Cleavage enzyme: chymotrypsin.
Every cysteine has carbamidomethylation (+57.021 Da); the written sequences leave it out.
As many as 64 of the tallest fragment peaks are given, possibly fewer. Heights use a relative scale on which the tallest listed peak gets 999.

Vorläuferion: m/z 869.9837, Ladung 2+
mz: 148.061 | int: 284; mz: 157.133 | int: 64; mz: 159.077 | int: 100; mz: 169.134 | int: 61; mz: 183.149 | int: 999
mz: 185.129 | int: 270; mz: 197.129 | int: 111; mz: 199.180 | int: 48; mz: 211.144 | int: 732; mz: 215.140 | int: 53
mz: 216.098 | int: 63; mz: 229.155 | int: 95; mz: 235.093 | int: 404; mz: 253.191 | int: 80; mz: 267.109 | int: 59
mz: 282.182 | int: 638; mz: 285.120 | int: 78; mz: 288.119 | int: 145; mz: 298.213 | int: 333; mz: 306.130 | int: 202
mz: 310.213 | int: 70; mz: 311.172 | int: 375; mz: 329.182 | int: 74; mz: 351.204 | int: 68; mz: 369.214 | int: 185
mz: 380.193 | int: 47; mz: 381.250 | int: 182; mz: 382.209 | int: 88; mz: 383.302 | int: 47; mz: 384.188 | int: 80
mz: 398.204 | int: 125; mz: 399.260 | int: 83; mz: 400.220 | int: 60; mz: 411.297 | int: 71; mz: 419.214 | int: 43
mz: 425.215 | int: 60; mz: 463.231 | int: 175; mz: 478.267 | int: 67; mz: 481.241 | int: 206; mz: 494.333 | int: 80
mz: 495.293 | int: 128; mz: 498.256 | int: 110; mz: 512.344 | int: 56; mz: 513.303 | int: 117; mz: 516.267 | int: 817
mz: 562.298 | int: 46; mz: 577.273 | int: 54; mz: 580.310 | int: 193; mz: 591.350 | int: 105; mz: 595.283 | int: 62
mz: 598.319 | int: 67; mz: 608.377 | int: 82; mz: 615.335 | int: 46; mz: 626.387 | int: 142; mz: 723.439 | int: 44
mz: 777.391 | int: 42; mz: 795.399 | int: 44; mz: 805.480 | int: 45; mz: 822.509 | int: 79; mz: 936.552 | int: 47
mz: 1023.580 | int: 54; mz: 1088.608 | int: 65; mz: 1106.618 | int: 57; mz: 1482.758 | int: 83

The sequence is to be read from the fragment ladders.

Since the precursor at m/z 869.9837 has charge 2+, its neutral mass is 1737.953 Da.

From a start of water plus a proton (19.018), the y ions read from the C-terminal end:
y1 148.061: +129.043 = E
y2 235.093: +87.032 = S
y3 306.130: +71.037 = A
y4 419.214: +113.084 = L/I
y5 516.267: +97.053 = P
y6 615.335: +99.068 = V
Taking the last y ion from MH+ leaves 1123.63 = an unassigned stretch

The b series goes from the N-terminus, and its starting value is a proton (1.007):
b2 185.129: +184.122 = tentatively A + L/I, order unknown
b3 298.213: +113.084 = L/I
b4 411.297: +113.084 = L/I
b5 512.344: +101.047 = T
b6 626.387: +114.043 = N
b7 723.439: +97.052 = P
b8 822.509: +99.070 = V
b9 936.552: +114.043 = N
b10 1023.580: +87.028 = S

Given the precursor mass, the b ion at 1023.580 and the y ion at 615.335 break bonds that are 101.05 apart: T

Sequence with mass gaps: <184.122>LLTNPVNSTVPLASE. Leu and Ile weigh the same, so both are written L.

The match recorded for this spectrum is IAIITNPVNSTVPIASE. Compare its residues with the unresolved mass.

IA accounts for the 184.122 gap (calc. 184.121).
Total: 1737.951 Da calculated, 1737.953 Da from the precursor.

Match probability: 99%
Peak assignments: {"148.061": "y1", "235.093": "y2", "306.130": "y3", "419.214": "y4", "516.267": "y5", "615.335": "y6", "185.129": "b2", "298.213": "b3", "411.297": "b4", "512.344": "b5", "626.387": "b6", "723.439": "b7", "822.509": "b8", "936.552": "b9", "1023.580": "b10", "288.119": "y3-H2O", "498.256": "y5-H2O", "494.333": "b5-H2O", "608.377": "b6-H2O", "805.480": "b8-NH3", "1106.618": "b11-H2O", "157.133": "a2", "383.302": "a4", "282.182": "internal PIA", "310.213": "internal VPI", "311.172": "internal NPV", "329.182": "internal ITN", "369.214": "internal PIAS", "381.250": "internal VPIA", "398.204": "internal PVNS", "399.260": "internal AIIT", "425.215": "internal NPVN", "598.319": "internal PVNSTV"}